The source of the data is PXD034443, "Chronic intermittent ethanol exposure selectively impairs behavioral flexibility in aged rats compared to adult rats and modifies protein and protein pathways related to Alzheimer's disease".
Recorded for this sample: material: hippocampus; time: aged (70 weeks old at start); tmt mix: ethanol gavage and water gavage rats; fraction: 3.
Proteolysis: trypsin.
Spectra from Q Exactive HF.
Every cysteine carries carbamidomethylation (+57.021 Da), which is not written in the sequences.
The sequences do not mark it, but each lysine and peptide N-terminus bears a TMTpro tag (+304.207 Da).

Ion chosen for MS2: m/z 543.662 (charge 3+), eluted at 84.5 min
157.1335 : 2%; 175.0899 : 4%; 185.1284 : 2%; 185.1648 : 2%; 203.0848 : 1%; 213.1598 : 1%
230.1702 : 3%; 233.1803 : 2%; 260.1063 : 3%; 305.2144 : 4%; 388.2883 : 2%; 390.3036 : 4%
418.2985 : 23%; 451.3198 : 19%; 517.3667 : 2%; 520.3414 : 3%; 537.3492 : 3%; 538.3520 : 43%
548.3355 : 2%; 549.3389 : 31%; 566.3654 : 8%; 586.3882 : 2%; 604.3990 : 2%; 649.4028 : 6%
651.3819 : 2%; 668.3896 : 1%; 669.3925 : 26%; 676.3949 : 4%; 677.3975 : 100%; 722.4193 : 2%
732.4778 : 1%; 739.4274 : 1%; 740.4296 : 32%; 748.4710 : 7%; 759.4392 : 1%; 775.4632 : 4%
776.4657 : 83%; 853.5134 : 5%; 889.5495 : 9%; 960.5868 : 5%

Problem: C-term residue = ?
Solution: It is lysine (K).

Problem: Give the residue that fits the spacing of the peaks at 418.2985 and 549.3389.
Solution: The interval measures 131.0404 and matches methionine (M), residue mass 131.0405.

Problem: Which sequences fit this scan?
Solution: IMQVIAMSK
How sure: 99%

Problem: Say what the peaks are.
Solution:
m/z 157.1335: IA-28 internal
m/z 175.0899: AM-28 internal
m/z 185.1284: IA internal
m/z 185.1648: VI-28 internal
m/z 203.0848: AM internal
m/z 213.1598: VI internal
m/z 260.1063: MQ internal
m/z 305.2144: cleaved tag
m/z 390.3036: a1
m/z 418.2985: b1
m/z 451.3198: y1
m/z 520.3414: y2-18
m/z 538.3520: y2
m/z 549.3389: b2
m/z 649.4028: a3
m/z 651.3819: y3-18
m/z 669.3925: y3
m/z 677.3975: b3
m/z 722.4193: y4-18
m/z 740.4296: y4
m/z 748.4710: a4
m/z 759.4392: b4-17
m/z 776.4657: b4
m/z 853.5134: y5
m/z 889.5495: b5
m/z 960.5868: b6